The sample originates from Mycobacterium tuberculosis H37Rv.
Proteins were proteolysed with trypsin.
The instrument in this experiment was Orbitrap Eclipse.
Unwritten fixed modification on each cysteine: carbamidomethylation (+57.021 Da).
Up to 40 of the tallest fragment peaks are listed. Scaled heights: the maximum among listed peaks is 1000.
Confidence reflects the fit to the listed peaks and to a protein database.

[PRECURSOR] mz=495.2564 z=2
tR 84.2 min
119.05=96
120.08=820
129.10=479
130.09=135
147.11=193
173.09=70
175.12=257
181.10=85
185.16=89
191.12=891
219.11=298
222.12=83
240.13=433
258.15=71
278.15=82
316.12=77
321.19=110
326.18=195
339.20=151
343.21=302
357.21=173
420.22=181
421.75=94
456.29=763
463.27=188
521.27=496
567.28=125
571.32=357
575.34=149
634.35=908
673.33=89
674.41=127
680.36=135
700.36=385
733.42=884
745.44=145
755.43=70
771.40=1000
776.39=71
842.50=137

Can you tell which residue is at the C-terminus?
It is arginine (R).

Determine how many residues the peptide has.
9 residues long.

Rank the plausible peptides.
AFAEDLPAR, probability 0.99

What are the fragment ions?
120.08: F immonium | 175.12: y1 | 191.12: a2 | 219.11: b2 | 316.12: int(AED) | 326.18: y3-NH3 | 343.21: y3 | 456.29: y4 | 571.32: y5 | 700.36: y6 | 771.40: y7
Probable co-eluting peptide: M(ox)PAVTDLVK, 2+, precursor 495.27. Ions: 147.11: y1 | 575.34: y5 | 674.41: y6 | 745.44: y7 | 842.50: y8